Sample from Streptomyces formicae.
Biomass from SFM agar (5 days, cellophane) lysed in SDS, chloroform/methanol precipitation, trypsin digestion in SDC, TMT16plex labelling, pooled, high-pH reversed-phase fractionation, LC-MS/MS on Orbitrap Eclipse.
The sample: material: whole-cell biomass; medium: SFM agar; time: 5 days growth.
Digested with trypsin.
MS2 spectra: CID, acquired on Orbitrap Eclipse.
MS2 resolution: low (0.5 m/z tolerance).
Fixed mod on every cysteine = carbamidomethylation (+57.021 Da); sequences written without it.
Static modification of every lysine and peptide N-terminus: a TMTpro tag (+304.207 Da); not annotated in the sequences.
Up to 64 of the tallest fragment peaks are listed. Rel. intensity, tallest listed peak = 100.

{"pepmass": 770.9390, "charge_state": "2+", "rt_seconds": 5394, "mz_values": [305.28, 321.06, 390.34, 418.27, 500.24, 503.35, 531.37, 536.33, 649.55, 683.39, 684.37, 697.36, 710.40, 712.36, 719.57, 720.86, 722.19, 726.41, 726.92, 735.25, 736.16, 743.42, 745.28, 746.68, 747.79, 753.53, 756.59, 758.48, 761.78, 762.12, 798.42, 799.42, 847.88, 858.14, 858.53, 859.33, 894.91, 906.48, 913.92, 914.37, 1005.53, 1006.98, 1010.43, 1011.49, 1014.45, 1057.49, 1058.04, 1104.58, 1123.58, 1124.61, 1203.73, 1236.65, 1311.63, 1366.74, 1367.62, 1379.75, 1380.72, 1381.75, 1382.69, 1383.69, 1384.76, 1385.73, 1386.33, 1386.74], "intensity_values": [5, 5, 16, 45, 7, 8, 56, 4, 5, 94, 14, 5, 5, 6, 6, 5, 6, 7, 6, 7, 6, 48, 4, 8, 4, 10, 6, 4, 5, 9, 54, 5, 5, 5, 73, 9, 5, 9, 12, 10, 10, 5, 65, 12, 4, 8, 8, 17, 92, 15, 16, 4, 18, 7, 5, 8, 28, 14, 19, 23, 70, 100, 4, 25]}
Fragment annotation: y5 = 683.39, y9 = 1123.58, b5 = 858.53, y8 = 1010.43, b2 = 531.37, y6 = 798.42, b4 = 743.42, b1 = 418.27, b7 = 1104.58, b8 = 1203.73, a1 = 390.34, y9 M+1 = 1124.61, y5 M+1 = 684.37, y8 M+1 = 1011.49, b6 = 1005.53, precursor-18(2+) = 762.12, a2 = 503.35, b4-17 = 726.41, b9 = 1366.74, b9 M+1 = 1367.62, y2-17 = 321.06, y6 M+1 = 799.42, y4 = 536.33
Best candidate: ILPDDFVVYR
Certainty: 0.99
Modifications: only the fixed ones
Formula: C67[13C]7H114N14[15N]2O19
Calculated monoisotopic mass: 1539.8622 Da
Matched intensity: 57%
Bonds covered: 8 of 9
Protein match: Polysaccharide lyase, family 8 (KY5_6364, A0A291QIH0)
Measured neutral mass: 1539.863 Da